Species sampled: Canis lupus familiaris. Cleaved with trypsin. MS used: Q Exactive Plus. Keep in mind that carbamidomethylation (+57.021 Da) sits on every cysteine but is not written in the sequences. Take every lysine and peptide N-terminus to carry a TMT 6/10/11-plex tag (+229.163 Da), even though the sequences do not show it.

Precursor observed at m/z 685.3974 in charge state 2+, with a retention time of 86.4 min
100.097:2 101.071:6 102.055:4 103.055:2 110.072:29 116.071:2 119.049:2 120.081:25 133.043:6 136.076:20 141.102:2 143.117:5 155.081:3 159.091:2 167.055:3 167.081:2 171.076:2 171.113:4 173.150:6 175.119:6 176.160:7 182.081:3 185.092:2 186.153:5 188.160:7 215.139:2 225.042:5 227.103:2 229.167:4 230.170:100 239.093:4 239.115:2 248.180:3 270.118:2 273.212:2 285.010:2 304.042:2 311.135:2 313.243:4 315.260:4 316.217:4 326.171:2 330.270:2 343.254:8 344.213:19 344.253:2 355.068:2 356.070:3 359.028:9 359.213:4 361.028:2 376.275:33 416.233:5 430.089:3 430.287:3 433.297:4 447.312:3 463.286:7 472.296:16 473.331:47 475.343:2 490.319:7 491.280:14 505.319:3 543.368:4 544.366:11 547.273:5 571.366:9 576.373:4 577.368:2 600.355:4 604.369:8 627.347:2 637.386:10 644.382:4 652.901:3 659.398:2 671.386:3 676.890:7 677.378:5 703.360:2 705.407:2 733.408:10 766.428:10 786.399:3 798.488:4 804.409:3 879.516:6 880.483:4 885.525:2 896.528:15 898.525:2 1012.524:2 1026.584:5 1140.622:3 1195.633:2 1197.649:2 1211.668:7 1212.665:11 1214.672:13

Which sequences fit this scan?
NFIEFNK [99%]

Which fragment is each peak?
ion	m/z
imm E	102.055
imm F	120.081
cleaved tag	230.170
a1	316.217
b1	344.213
y1	376.275
a2	463.286
y2	490.319
b2	491.280
a3	576.373
b3	604.369
y3	637.386
p-NH3^2	676.890
b4	733.408
y4	766.428
y5	879.516
b5	880.483
y6	1026.584

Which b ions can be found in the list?
b1, b2, b3, b4 and b5.

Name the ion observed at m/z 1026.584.
The ion y6 gives the peak at m/z 1026.584; it corresponds to the last 6 residues (FIEFNK), charge 1+.

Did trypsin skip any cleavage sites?
No site was missed.